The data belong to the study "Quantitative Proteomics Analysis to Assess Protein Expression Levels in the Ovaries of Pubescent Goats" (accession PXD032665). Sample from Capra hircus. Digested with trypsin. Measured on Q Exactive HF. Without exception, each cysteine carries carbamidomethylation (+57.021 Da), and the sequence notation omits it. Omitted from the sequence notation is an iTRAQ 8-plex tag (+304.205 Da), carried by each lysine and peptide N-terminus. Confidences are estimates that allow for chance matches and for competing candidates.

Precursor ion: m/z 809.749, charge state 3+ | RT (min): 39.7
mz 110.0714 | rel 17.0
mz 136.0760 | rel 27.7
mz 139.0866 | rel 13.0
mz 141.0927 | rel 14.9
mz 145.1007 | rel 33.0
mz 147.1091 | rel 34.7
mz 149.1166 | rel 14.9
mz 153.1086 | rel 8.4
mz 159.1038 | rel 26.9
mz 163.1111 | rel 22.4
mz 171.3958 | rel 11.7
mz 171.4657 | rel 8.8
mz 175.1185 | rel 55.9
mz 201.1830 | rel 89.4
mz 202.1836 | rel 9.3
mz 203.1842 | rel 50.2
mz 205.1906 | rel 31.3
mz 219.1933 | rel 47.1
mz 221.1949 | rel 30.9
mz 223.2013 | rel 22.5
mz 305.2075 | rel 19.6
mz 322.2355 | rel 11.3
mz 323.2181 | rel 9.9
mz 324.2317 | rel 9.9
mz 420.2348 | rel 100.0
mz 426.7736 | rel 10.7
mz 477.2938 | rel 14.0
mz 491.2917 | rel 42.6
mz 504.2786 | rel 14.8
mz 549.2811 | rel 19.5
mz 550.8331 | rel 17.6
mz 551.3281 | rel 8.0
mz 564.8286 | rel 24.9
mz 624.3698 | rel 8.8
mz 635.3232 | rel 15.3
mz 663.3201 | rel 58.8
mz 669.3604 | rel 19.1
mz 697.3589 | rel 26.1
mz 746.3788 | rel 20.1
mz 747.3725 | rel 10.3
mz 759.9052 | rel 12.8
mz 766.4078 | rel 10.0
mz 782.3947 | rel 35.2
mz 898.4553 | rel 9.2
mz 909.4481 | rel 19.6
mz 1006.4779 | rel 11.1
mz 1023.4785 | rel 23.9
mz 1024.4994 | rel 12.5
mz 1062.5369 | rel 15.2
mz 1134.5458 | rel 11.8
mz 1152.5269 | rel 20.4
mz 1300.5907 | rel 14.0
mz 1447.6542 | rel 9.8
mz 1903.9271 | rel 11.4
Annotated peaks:
  420.2348 b1+
  175.1185 y1+
  491.2917 b3++
  136.0760 Imm-Y
  564.8286 b4++
  1023.4785 y8+
  1152.5269 y9+
  746.3788 y6+
  909.4481 y7+
  1062.5369 b12++
  504.2786 y4+
  759.9052 b7++
  1006.4779 y8-NH3+
  426.7736 b2++
  898.4553 b9++
Best hit: DKEFFENYNQSLER, probability 0.99
Chemical formula: C94[13C]14H163N27[15N]2O34 | Calculated mass: 2426.2328 Da | Bonds covered: 12 of 13 | Measured neutral mass: 2426.225 Da